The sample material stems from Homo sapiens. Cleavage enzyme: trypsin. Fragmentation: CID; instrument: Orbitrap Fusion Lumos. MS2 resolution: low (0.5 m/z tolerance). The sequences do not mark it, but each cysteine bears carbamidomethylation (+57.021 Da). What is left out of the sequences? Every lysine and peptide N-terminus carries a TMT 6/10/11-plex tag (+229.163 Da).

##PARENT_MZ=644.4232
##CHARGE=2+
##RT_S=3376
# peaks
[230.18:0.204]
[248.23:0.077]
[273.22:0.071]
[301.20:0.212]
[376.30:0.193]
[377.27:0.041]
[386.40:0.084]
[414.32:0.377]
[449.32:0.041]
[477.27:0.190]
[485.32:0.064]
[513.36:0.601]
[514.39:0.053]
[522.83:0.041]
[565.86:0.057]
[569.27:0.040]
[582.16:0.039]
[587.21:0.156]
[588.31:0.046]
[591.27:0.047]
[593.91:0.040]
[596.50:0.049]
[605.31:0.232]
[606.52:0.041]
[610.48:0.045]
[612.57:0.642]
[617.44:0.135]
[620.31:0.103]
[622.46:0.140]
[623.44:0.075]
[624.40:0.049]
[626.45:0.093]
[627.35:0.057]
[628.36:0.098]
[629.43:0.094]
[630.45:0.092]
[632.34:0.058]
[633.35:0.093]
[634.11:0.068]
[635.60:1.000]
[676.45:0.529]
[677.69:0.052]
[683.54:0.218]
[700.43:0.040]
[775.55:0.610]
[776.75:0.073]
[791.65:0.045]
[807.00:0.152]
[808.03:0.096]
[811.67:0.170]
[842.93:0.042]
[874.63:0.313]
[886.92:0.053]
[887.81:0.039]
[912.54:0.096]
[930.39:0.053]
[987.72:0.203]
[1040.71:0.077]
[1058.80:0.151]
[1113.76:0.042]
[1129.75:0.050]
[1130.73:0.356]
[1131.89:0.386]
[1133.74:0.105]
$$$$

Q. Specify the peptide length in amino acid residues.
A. Peptide length = 8 residues.

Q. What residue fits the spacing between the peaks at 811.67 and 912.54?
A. The gap equals 100.87 and corresponds to threonine (T), which has a residue mass of 101.05.

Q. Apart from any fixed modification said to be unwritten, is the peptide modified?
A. Negative.

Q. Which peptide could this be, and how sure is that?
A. ALVVAQTK
Certainty: 0.99

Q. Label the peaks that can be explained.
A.
m/z 376.30: y(1)
m/z 477.27: y(2)
m/z 605.31: y(3)
m/z 676.45: y(4)
m/z 775.55: y(5)
m/z 874.63: y(6)
m/z 987.72: y(7)
m/z 301.20: b(1)
m/z 414.32: b(2)
m/z 513.36: b(3)
m/z 612.57: b(4)
m/z 683.54: b(5)
m/z 811.67: b(6)
m/z 912.54: b(7)
m/z 273.22: a(1)
m/z 386.40: a(2)
m/z 635.60: prec-18^2
m/z 377.27: y(1) iso1
m/z 514.39: b(3) iso1

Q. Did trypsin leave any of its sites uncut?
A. Zero.